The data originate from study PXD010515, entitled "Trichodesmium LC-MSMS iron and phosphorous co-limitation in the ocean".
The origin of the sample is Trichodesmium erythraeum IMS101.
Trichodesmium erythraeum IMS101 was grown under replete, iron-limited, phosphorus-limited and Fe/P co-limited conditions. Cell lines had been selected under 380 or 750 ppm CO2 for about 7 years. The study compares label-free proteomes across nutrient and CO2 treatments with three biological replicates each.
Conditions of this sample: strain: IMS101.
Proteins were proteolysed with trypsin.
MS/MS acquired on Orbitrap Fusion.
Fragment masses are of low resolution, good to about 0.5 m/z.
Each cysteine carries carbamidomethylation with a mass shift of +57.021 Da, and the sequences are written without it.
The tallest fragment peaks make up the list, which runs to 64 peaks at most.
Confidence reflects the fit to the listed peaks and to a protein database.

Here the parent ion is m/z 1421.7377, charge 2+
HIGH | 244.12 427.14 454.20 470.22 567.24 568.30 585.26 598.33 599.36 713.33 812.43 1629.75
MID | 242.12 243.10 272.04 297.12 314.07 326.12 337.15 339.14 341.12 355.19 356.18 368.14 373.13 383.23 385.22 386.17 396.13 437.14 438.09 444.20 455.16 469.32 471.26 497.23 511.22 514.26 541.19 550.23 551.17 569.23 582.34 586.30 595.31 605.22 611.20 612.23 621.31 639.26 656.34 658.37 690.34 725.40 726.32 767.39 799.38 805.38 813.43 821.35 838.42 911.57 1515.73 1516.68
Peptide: SALQNAASIAGMVLTTECIVVDKPEPK
ID confidence: probable
Other candidates: nothing close
Modified residues: only the fixed ones | Formula: C122H208N32O41S2 | Theoretical neutral mass: 2841.4616 Da | Precursor mass error: -0.3 ppm | Cleavages seen: 11 of 26 | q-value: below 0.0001 | Source protein: Chaperonin GroEL 2 (groEL2, Q10WQ4) | Protein positions: 502-528 | Protein's organism: Trichodesmium erythraeum | Neutral mass: 2841.461 Da
Explained peaks: 373.13 -> y3; 470.22 -> y4; 598.33 -> y5; 713.33 -> y6; 812.43 -> y7; 911.57 -> y8; 1515.73 -> y13; 272.04 -> b3; 514.26 -> b5; 585.26 -> b6; 656.34 -> b7; 355.19 -> y3-H2O; 383.23 -> b4-NH3; 497.23 -> b5-NH3; 567.24 -> b6-H2O; 568.30 -> b6-NH3; 639.26 -> b7-NH3; 725.40 -> b8-H2O; 726.32 -> b8-NH3; 838.42 -> b9-H2O; 244.12 -> y2 or a3; 471.26 -> y4 M+1; 586.30 -> b6 M+1; 599.36 -> y5 M+1; 813.43 -> y7 M+1; 1516.68 -> y13 M+1